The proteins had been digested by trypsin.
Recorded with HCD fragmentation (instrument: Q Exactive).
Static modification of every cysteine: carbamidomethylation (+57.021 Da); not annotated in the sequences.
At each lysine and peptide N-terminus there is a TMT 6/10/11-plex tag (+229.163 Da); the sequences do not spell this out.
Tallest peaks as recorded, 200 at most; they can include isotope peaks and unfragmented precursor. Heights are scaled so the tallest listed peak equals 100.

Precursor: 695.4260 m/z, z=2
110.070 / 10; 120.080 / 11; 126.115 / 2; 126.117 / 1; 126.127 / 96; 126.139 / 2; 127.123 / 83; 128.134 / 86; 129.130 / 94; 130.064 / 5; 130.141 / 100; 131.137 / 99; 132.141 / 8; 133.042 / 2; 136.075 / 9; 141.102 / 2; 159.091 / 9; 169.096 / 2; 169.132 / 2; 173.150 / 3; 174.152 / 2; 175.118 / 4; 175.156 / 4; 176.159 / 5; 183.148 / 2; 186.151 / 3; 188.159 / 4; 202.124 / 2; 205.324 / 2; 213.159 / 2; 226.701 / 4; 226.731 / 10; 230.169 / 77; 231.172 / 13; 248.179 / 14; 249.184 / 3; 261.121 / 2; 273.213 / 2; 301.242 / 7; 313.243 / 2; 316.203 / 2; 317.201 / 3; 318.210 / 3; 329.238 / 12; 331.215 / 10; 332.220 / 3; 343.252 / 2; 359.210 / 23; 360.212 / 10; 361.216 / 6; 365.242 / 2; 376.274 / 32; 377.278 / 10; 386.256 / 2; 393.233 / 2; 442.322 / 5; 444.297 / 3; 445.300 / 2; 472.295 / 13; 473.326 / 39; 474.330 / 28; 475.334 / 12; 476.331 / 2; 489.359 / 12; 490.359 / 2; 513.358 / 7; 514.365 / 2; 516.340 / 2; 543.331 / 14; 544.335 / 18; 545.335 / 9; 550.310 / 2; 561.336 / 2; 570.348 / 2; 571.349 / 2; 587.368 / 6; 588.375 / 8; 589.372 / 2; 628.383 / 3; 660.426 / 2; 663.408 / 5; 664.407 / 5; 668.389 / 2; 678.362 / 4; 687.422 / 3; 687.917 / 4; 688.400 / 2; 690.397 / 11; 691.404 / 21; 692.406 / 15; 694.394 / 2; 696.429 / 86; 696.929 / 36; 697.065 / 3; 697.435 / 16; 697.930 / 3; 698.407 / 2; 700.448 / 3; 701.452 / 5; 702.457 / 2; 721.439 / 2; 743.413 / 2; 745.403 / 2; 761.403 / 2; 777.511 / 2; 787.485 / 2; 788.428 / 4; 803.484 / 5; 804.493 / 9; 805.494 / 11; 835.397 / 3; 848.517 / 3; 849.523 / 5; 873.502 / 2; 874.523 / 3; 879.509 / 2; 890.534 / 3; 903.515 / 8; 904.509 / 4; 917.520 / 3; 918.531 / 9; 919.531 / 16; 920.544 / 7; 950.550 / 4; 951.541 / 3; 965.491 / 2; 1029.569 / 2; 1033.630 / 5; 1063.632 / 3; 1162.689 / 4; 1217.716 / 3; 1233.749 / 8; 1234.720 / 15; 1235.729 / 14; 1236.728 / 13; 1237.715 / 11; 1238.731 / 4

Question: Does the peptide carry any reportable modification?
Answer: No modification to report.

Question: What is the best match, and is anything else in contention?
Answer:
  ELAFLNPK | secure

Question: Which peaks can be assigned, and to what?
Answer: 376.27 [y1], 473.33 [y2], 587.37 [y3], 700.45 [y4], 359.21 [b1], 472.30 [b2], 543.33 [b3], 690.40 [b4], 803.48 [b5], 917.52 [b6], 570.35 [y3-NH3], 331.22 [a1], 444.30 [a2], 120.08 [imm(F)], 230.17 [tag ion], 126.12 [tag reporter], 126.13 [tag reporter], 127.12 [tag reporter], 128.13 [tag reporter], 129.13 [tag reporter], 130.14 [tag reporter], 131.14 [tag reporter], 132.14 [tag reporter isotope], 231.17 [tag ion isotope], 332.22 [a1 isotope], 360.21 [b1 isotope], 377.28 [y1 isotope]

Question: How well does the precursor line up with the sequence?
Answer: Theory gives m/z 695.4289; the error is then -4.2 ppm.

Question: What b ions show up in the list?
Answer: b1, b2, b3, b4, b5 and b6.

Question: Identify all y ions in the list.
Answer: y1, y2, y3 and y4.